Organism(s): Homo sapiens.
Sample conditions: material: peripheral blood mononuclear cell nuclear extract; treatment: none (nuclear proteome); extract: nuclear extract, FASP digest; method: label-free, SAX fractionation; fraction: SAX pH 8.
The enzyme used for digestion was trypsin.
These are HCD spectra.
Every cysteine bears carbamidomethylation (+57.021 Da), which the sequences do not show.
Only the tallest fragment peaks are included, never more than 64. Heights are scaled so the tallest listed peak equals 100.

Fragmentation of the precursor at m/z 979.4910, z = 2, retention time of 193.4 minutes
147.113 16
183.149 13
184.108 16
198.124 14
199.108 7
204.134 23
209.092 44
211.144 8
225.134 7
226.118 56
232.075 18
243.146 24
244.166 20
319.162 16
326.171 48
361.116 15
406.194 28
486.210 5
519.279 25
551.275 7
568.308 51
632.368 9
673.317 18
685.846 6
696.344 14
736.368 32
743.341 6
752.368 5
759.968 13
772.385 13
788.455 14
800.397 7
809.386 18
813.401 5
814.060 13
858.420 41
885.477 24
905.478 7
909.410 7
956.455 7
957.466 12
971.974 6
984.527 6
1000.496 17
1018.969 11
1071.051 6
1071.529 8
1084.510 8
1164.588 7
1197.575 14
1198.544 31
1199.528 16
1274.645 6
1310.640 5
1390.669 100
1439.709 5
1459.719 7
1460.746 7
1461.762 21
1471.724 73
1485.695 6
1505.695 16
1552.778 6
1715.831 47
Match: NKPLDPEMQCLLLSDGK [near certain]
Modified residues: only the fixed ones | Molecular formula: C83H140N22O28S2 | Theoretical neutral mass: 1956.9649 Da | Precursor error: +1.3 ppm | Matched intensity: 48% | Bond coverage: 11 of 16 | From protein: Glucose-6-phosphate exchanger SLC37A1 (SLC37A1, P57057) | Residues: 280-296 | Protein's organism: Homo sapiens | Measured neutral mass: 1956.967 Da
Annotation:
mz,ion
1390.669,y12
226.118,b2-NH3
568.308,b5
326.171,int. PLD
1715.831,y15
858.420,y15^2
406.194,y4
519.279,y5
243.146,b2
204.134,y2
147.113,y1
1505.695,y13
319.162,y3
183.149,int. PL-CO
632.368,y6
211.144,int. PL
1164.588,y10
551.275,b5-NH3
225.134,b2-H2O
905.478,y8
1552.778,b13
1439.709,b12